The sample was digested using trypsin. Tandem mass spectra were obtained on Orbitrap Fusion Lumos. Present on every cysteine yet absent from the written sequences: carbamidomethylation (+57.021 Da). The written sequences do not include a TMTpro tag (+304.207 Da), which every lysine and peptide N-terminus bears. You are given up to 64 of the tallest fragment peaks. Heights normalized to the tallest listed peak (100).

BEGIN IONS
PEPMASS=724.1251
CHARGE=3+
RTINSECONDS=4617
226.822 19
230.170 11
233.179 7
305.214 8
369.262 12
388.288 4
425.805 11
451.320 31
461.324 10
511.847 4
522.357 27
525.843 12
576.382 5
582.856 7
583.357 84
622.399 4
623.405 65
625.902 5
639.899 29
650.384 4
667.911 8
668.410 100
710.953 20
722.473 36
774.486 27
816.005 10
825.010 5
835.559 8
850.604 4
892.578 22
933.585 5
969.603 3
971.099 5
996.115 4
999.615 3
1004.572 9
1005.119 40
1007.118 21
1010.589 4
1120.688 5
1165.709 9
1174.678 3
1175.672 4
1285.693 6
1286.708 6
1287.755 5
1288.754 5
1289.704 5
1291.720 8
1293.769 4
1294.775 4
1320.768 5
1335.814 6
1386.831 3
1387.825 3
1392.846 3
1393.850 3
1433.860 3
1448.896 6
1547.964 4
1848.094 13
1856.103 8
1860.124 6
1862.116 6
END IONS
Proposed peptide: KIAEDLGLVTAK (confidence 0.99)
Mods: only the fixed ones; Formula: C80[13C]21H175N17[15N]6O27; Matched intensity: 65%; Bonds covered: 11 of 11; Measured neutral mass: 2169.353 Da
Interpreted peaks: 305.214 [whole tag], 369.262 [b1++], 425.805 [b2++], 451.320 [y1], 461.324 [b3++], 522.357 [y2], 525.843 [b4++], 583.357 [b5++], 623.405 [y3], 639.899 [b6++], 668.410 [b7++], 722.473 [y4], 774.486 [b9++], 816.005 [b10-H2O++], 825.010 [b10++], 835.559 [y5], 850.604 [b2], 892.578 [y6], 1120.688 [y8], 1165.709 [b5], 1320.768 [y10], 1335.814 [b7], 1433.860 [y11], 1448.896 [b8], 1547.964 [b9]